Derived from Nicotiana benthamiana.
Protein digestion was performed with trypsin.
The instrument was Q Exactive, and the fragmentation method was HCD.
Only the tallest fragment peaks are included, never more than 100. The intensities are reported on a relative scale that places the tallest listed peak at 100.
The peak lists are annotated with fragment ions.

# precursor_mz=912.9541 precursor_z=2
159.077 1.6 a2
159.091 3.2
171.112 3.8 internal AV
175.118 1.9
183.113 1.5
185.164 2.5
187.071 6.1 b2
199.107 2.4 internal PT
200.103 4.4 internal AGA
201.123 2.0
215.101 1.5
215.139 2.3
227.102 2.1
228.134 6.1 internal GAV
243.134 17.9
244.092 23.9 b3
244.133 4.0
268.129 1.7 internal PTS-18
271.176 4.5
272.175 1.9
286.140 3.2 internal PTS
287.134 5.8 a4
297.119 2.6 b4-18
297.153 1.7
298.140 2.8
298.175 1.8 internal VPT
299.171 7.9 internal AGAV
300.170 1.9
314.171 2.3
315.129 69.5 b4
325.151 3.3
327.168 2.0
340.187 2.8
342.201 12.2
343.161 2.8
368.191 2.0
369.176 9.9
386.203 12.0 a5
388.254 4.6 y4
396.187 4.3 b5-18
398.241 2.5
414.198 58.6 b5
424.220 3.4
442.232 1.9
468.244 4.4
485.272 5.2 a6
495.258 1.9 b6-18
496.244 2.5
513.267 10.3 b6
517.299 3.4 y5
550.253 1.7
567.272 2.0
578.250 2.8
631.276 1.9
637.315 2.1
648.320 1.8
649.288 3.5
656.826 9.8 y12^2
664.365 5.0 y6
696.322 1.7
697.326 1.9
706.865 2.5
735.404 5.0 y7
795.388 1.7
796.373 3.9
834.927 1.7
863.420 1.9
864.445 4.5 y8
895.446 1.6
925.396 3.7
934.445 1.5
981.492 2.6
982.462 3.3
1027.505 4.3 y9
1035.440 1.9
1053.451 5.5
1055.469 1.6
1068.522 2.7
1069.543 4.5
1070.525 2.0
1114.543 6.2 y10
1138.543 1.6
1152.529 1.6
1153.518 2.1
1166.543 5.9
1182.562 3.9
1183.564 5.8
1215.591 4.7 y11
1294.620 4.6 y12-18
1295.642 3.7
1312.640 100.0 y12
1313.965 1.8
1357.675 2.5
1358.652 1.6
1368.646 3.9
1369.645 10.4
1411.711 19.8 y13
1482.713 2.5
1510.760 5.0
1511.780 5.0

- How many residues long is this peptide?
  The peptide has 18 residues.

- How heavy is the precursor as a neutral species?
  In daltons, 1823.894, from (m/z − 1.00728) × 2.

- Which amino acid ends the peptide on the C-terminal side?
  Lysine (K).

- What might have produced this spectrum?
  #1 DAGAVVPTSYEAFEGAIK	almost certain

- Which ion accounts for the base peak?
  m/z 1312.640 is assigned as y12, that is, the last 12 residues (PTSYEAFEGAIK), charge 1+.